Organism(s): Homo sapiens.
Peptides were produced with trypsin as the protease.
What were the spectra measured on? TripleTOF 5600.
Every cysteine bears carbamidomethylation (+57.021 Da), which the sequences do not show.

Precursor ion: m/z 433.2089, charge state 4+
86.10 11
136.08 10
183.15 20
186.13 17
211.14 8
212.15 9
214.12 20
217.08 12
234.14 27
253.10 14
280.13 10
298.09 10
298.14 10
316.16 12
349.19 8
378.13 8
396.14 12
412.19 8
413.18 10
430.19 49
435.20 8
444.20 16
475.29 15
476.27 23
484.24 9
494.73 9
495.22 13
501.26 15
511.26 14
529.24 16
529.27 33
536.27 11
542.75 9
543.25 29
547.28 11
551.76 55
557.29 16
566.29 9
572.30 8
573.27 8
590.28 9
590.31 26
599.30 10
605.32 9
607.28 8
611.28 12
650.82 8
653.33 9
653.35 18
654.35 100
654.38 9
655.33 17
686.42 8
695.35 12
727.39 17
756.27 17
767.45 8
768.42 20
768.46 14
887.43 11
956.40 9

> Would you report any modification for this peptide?
No modifications to list.

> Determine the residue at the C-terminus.
K = lysine.

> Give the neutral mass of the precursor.
1728.806 Da, found by subtracting 1.00728 from the m/z and multiplying the difference by 4.

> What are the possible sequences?
1. NVTDVVNTCHDAGISK, confident

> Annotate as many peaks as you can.
86.10,immonium L/I
186.13,a2
214.12,b2
234.14,y2
298.14,b3-17
412.19,b4-18
430.19,b4
435.20,y8-18^2+
444.20,y8^2+
475.29,y5
494.73,y9^2+
529.27,b5
542.75,y10-18^2+
551.76,y10^2+
572.30,y6-18
590.31,y6
650.82,y12^2+

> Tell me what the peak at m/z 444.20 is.
m/z 444.20 is labelled y8^2+, which refers to the last 8 residues (CHDAGISK), charge 2+.

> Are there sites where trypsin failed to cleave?
No missed cleavages.